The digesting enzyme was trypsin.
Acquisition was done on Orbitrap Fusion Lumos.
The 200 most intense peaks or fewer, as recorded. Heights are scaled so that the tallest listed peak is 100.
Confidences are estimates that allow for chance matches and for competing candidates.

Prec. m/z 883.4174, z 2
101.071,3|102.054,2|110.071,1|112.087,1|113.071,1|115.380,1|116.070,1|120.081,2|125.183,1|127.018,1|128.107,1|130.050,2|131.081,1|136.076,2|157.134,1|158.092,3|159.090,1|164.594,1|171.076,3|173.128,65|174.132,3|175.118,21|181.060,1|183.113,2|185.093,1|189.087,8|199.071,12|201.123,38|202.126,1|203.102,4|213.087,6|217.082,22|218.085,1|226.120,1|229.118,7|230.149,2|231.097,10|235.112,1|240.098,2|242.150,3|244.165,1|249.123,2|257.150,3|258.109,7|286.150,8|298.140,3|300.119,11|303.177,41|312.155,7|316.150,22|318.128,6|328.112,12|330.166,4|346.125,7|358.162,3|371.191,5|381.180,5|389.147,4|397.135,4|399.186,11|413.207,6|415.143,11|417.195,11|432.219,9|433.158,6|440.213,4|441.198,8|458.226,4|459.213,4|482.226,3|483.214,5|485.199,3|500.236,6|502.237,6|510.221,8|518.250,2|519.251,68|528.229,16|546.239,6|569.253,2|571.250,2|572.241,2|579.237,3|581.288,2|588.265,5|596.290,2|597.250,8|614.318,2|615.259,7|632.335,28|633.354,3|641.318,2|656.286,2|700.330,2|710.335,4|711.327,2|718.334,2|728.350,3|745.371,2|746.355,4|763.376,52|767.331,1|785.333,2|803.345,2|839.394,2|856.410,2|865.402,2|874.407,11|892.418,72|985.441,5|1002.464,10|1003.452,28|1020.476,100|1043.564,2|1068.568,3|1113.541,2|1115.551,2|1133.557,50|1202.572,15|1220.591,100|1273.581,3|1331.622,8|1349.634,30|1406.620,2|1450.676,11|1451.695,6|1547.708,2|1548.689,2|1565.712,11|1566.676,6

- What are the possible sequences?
  SLDTESLQEMISEQR
Chance of being right: 99%
Alternatives: -

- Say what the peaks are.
  * 101.071 = Imm-Q
* 102.054 = Imm-E
* 112.087 = Imm-R-NH3
* 158.092 = y1-NH3
* 173.128 = a2
* 174.132 = a2 isotope
* 175.118 = y1
* 183.113 = b2-H2O
* 189.087 = internal-DT-CO
* 199.071 = internal-DT-H2O
* 201.123 = b2
* 202.126 = b2 isotope
* 203.102 = internal-TE-CO
* 213.087 = internal-TE-H2O
* 217.082 = internal-DT
* 218.085 = internal-DT isotope
* 229.118 = internal-LD
* 231.097 = internal-TE
* 240.098 = internal-QE-H2O
* 242.150 = internal-LQ
* 258.109 = internal-QE
* 286.150 = y2-NH3
* 298.140 = b3-H2O
* 300.119 = internal-TES-H2O
* 303.177 = y2
* 312.155 = internal-LDT-H2O
* 316.150 = b3
* 318.128 = internal-TES
* 328.112 = internal-DTE-H2O
* 330.166 = internal-LDT
* 346.125 = internal-DTE
* 371.191 = internal-LQE
* 389.147 = internal-QEM
* 399.186 = b4-H2O
* 417.195 = b4
* 432.219 = y3
* 433.158 = internal-DTES
* 458.226 = internal-ESLQ
* 519.251 = y4
* 528.229 = b5-H2O
* 546.239 = b5
* 615.259 = b6-H2O
* 632.335 = y5
* 728.350 = b7-H2O
* 745.371 = y6-H2O
* 746.355 = b7
* 763.376 = y6
* 856.410 = b8-H2O
* 874.407 = b8
* 892.418 = y7
* 985.441 = b9-H2O
* 1002.464 = y8-H2O
* 1003.452 = b9
* 1020.476 = y8
* 1115.551 = y9-H2O
* 1133.557 = y9
* 1202.572 = y10-H2O
* 1220.591 = y10
* 1331.622 = y11-H2O
* 1349.634 = y11
* 1450.676 = y12
* 1547.708 = y13-H2O
* 1548.689 = y13-NH3
* 1565.712 = y13

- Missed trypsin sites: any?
  The peptide contains none.